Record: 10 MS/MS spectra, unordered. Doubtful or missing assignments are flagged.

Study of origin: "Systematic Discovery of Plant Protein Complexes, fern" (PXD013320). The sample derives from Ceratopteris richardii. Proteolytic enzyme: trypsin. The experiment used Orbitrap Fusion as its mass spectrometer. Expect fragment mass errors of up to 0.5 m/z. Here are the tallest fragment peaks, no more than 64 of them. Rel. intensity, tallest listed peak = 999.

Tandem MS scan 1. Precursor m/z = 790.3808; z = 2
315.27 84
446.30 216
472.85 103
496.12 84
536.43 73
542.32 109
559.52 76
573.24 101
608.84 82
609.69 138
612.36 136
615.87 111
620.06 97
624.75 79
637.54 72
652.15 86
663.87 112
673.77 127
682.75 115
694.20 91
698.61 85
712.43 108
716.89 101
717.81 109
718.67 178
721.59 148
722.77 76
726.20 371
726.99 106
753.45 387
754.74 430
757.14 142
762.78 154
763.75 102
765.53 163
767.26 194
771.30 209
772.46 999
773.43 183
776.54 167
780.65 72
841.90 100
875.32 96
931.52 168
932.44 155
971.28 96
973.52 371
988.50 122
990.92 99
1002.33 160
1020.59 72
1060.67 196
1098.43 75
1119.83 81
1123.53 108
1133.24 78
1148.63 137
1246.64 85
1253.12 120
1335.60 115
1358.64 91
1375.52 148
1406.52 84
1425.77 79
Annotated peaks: 446.30 [y4], 559.52 [y5], 931.52 [y9], 1060.67 [y10], 1020.59 [b10], 1246.64 [b12], 1375.52 [b13], 315.27 [y3-H2O], 542.32 [y5-NH3], 612.36 [y6-H2O], 712.43 [y7-NH3], 1002.33 [b10-H2O], 1358.64 [b13-NH3]
Likeliest peptide: ESSQSESDVALLEGK selected as M+1 (0.80); or none of these (0.20)

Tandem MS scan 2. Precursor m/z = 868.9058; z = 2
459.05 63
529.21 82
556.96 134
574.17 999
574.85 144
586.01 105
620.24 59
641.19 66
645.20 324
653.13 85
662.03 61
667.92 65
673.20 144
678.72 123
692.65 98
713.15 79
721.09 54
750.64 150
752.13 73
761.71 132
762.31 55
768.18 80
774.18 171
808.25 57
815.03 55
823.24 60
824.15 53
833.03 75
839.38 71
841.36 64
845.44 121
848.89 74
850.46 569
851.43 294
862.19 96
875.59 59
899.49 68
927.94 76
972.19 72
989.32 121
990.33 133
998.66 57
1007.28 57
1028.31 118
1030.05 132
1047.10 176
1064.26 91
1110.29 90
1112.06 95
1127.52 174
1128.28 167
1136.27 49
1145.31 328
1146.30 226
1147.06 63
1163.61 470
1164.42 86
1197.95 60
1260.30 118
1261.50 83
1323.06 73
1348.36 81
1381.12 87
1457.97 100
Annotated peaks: 574.17 [y5], 673.20 [y6], 774.18 [y7], 989.32 [y9], 1145.31 [y11], 768.18 [y15^2], 1064.26 [b11], 1163.61 [b12], 972.19 [y9-NH3], 574.85 [b6-NH3], 1047.10 [b11-NH3], 1260.30 [b13 or y12], 1164.42 [b12 M+1]
Likeliest peptide: NSSTSN[Deamidated]GVQSTVPSTNR (0.60); or none of these (0.40)

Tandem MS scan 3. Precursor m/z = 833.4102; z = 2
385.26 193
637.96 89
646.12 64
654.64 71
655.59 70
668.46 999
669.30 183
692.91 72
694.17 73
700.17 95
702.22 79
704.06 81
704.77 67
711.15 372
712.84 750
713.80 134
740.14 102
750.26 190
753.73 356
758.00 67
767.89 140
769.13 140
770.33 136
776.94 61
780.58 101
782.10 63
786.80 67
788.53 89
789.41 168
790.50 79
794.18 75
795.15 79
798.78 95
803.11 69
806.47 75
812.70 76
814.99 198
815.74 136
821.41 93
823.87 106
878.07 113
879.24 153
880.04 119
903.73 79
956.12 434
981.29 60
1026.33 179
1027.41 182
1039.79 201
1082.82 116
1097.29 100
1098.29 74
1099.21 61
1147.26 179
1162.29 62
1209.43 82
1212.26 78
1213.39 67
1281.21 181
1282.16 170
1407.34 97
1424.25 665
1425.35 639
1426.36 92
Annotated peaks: 385.26 [y3], 750.26 [y6], 879.24 [y7], 1026.33 [y8], 1097.29 [y9], 1212.26 [y10], 1424.25 [y12], 712.84 [y12^2], 776.94 [y13^2], 1281.21 [b11], 767.89 [y13-H2O^2], 1098.29 [y9 M+1], 1213.39 [y10 M+1], 1282.16 [b11 M+1], 1425.35 [y12 M+1]
Likeliest peptide: LKPDDAFEYSDPIR (0.99)

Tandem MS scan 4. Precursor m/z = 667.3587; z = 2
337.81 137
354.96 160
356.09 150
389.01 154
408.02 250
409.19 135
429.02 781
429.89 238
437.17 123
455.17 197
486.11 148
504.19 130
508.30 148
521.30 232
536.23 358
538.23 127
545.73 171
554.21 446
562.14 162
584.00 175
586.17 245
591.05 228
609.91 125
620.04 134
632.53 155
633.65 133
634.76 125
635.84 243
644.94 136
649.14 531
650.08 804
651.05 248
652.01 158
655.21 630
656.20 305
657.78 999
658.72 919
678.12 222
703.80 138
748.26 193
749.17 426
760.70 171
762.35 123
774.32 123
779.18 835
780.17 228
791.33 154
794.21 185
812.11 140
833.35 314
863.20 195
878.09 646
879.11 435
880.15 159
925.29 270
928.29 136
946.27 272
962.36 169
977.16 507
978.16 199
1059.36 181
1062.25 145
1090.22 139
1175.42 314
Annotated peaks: 408.02 [y3], 521.30 [y4], 650.08 [y5], 779.18 [y6], 878.09 [y7], 977.16 [y8], 1090.22 [y9], 545.73 [y9^2], 455.17 [b4], 554.21 [b5], 812.11 [b7], 925.29 [b8], 437.17 [b4-H2O], 536.23 [b5-H2O], 794.21 [b7-H2O], 657.78 [precursor-H2O^2], 651.05 [y5 M+1], 780.17 [y6 M+1], 879.11 [y7 M+1], 978.16 [y8 M+1]
Likeliest peptide: ELIVVEEIM[Oxidation]NK selected as M+1 (0.99)

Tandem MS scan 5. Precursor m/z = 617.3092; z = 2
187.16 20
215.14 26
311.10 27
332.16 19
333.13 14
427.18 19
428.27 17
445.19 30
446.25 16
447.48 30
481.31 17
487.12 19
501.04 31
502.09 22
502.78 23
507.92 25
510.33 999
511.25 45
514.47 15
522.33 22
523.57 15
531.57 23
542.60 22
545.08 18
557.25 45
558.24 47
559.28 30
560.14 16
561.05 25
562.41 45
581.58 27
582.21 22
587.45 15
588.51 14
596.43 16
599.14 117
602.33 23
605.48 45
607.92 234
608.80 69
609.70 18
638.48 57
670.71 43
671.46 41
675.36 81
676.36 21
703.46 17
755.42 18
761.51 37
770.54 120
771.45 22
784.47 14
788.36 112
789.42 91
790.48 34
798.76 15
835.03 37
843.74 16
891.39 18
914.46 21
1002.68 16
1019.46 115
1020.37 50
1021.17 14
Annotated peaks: 562.41 [y6], 675.36 [y7], 788.36 [y8], 445.19 [b4], 558.24 [b5], 671.46 [b6], 914.46 [b9], 770.54 [y8-H2O], 607.92 [precursor-H2O^2], 676.36 [y7 M+1]
Likeliest peptide: DDTIILDGAGDK selected as M+1 (0.90)

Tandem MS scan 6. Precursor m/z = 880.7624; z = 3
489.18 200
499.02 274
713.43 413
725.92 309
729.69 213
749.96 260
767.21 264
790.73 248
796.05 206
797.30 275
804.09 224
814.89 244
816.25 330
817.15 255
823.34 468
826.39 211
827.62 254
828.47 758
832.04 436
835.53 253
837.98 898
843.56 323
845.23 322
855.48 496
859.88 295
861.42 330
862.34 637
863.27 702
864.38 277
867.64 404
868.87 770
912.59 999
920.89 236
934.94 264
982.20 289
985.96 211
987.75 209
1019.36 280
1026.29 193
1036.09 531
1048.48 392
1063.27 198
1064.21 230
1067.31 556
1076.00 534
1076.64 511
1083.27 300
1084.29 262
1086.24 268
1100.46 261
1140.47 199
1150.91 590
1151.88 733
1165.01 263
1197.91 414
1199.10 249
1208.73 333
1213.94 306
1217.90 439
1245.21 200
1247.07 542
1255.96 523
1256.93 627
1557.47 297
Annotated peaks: 489.18 [y5], 845.23 [y8], 1083.27 [y10], 920.89 [y16^2], 1036.09 [y18^2], 1100.46 [y19^2], 1150.91 [y20^2], 1255.96 [y22^2], 837.98 [y22^3], 1076.00 [b18^2], 1140.47 [b19^2], 1197.91 [b21^2], 1247.07 [b22^2], 1084.29 [y10 M+1]
Likeliest peptide: KPLTETEEEQEEITHQIDEGGVK selected as M+1 (0.99)

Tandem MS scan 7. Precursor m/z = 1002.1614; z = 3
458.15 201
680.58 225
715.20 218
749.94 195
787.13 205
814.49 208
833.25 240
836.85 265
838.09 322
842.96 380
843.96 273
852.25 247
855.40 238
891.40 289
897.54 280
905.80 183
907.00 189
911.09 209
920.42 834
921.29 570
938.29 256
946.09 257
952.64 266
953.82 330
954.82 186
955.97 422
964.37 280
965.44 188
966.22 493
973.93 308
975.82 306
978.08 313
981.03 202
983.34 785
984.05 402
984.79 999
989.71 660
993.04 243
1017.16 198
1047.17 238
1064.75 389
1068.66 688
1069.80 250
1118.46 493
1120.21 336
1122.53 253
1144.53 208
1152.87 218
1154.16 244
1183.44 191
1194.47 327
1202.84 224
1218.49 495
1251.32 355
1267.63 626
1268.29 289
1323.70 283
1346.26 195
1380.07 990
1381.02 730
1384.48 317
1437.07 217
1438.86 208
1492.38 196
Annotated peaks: 715.20 [y6], 833.25 [y14^2], 897.54 [y15^2], 1068.66 [y18^2], 1118.46 [y19^2], 1218.49 [y21^2], 1267.63 [y22^2], 1380.07 [y24^2], 1144.53 [b20^2], 946.09 [y16-H2O^2]
Likeliest peptide: KDPQVTVVNLDEGNEYQTEKPDQEVK selected as M+2 (0.90)

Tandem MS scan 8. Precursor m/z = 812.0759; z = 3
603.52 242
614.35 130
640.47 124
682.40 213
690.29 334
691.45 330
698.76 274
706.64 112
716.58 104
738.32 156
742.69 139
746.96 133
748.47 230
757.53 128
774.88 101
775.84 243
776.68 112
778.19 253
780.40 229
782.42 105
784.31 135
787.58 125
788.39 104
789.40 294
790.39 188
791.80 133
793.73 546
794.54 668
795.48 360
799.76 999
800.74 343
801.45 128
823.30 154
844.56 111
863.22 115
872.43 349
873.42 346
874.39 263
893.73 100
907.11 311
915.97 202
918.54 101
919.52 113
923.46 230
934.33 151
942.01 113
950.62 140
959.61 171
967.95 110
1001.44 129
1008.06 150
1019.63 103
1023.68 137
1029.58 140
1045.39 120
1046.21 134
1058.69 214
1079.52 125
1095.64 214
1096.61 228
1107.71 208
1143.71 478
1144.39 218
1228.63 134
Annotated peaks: 690.29 [y8], 789.40 [y9], 918.54 [y10], 1019.63 [y11], 1095.64 [y22^2], 784.31 [b7], 614.35 [b11^2], 1058.69 [b21^2], 1143.71 [b23^2], 603.52 [y13^2 or y7], 790.39 [y9 M+1]
Likeliest peptide: IETEDVPEKGEVSTEVSSGAAGIK selected as M+2 (0.99)

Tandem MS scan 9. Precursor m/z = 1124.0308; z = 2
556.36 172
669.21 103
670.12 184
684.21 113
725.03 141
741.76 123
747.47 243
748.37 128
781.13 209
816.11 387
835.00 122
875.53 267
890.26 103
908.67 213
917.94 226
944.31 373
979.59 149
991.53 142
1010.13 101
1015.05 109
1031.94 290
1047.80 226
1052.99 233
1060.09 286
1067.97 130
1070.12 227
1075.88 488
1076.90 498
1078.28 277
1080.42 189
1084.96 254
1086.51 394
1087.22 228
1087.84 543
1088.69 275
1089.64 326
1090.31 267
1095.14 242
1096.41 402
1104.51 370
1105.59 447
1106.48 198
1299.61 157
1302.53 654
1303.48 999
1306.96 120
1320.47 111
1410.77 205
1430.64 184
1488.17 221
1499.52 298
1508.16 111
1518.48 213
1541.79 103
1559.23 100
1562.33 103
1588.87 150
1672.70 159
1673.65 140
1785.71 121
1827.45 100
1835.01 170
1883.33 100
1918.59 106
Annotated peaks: 747.47 [y6], 875.53 [y7], 1302.53 [y11], 1430.64 [y12], 1672.70 [y14], 1785.71 [y15], 816.11 [b7], 944.31 [b8], 1499.52 [b13], 556.36 [b5-H2O], 669.21 [b6-H2O], 748.37 [y6 M+1], 1673.65 [y14 M+1]
Likeliest peptide: TTEELIEQPSENQPM[Oxidation]IQDK selected as M+1 (0.90)

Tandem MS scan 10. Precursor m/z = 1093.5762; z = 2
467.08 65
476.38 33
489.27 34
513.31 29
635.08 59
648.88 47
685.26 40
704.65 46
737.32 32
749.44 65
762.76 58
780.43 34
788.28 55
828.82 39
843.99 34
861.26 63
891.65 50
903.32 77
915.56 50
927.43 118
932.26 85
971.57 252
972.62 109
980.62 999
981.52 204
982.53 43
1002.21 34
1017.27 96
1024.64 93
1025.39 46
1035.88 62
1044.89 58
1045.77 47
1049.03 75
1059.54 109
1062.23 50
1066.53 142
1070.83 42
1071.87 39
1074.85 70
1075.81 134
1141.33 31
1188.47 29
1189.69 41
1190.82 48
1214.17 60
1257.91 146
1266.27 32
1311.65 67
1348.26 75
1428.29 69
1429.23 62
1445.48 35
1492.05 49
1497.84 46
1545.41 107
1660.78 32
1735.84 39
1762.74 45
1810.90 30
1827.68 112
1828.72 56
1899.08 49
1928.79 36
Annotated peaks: 788.28 [y7], 1059.54 [y10], 1188.47 [y11], 1660.78 [y16], 932.26 [y18^2], 980.62 [y19^2], 1827.68 [b18], 971.57 [y19-H2O^2], 1810.90 [b18-NH3], 1828.72 [b18 M+1]
Likeliest peptide: IIPTTGTGAWESALTNTLSPR (0.85); or none of these (0.15)